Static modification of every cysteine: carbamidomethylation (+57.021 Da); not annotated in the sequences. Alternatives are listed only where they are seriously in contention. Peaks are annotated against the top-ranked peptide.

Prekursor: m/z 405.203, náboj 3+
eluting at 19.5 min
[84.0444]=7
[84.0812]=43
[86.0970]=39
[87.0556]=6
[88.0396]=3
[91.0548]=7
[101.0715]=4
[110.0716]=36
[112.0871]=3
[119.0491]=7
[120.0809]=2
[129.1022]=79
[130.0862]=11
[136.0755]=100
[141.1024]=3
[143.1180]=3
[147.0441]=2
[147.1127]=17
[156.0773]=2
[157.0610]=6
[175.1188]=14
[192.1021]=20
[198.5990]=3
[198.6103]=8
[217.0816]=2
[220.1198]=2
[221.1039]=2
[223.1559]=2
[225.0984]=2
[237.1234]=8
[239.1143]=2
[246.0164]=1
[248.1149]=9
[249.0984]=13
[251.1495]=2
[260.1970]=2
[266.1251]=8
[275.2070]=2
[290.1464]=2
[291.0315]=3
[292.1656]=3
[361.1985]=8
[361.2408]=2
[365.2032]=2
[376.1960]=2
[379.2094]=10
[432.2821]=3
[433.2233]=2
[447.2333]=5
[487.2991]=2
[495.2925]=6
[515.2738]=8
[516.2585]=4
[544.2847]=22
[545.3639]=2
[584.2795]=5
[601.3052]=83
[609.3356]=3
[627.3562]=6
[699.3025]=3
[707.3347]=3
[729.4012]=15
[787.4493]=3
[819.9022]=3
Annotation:
| m/z | ion |
|---|---|
| 175.1188 | y1 +R |
| 376.1960 | y3 +SN |
| 447.2333 | y4 +A |
| 544.2847 | y5 +P |
| 601.3052 | y6 +G |
| 729.4012 | y7 +K |
| 365.2032 | y7++ |
| 584.2795 | y6-NH3 |
| 237.1234 | a2 |
| 84.0812 | imm K-NH3 |
| 87.0556 | imm N |
| 112.0871 | imm R-NH3 |
| 136.0755 | imm Y |
Top hit: YTGYKGPASNR
Match probability: 99%
Elemental formula: C53H80N16O17
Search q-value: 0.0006
Protein match: Putative endoplasmic reticulum oxidoreductin 1 (ERO1) (A0A3Q0KKU1)
Neutral mass: 1212.587 Da
Stretches of unproven order: Y1-Y4, S9-N10

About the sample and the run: The material is from Schistosoma mansoni. Sample conditions: material: esophageal fragment; time: adult, 45 days after mouse infection. Enzymatic digestion was performed using trypsin.